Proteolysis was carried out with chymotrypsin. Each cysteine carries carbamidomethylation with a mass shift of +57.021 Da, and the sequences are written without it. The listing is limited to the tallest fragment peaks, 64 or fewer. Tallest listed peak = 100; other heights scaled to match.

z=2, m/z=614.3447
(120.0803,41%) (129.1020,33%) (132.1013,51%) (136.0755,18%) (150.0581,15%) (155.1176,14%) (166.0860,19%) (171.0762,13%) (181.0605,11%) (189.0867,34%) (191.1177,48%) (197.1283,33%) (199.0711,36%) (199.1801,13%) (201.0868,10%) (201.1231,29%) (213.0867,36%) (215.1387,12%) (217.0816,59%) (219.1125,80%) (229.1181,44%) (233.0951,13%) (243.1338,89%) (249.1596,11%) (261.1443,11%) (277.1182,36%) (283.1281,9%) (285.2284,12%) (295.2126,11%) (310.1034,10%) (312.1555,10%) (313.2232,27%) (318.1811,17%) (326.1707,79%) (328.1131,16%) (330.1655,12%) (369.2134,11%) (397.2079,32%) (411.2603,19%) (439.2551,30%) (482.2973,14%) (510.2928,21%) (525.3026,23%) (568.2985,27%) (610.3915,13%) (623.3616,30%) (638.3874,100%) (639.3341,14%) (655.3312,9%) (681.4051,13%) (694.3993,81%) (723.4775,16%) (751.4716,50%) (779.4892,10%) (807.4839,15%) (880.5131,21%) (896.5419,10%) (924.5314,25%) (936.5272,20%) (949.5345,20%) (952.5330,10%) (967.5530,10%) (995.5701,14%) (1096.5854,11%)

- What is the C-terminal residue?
  That is leucine or isoleucine (L/I).

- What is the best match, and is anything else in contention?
  KIAPDLIESEL (0.99)

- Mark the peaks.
  y1 at 132.1013, y2-H2O at 243.1338, y2 at 261.1443, a3 at 285.2284, b3-H2O at 295.2126, b3 at 313.2232, int PDL at 326.1707, y3-H2O at 330.1655, int IAPD at 397.2079, int PDLI at 439.2551, b5 at 525.3026, int PDLIE at 568.2985, a6 at 610.3915, b6 at 638.3874, int PDLIES at 655.3312, a7 at 723.4775, b7 at 751.4716, b8 at 880.5131, b9-H2O at 949.5345, b9 at 967.5530, b10 at 1096.5854

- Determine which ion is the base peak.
  The signal at m/z 638.3874 is annotated b6: the first 6 residues (KIAPDL), charge 1+.

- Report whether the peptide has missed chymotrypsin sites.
  Count: 1. Location: after L6.

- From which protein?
  Dihydroorotate dehydrogenase (quinone), mitochondrial (dhod-1, O01815), residues 265 to 275.

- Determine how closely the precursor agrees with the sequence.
  theoretical_mz=614.3452; error=-0.8 ppm.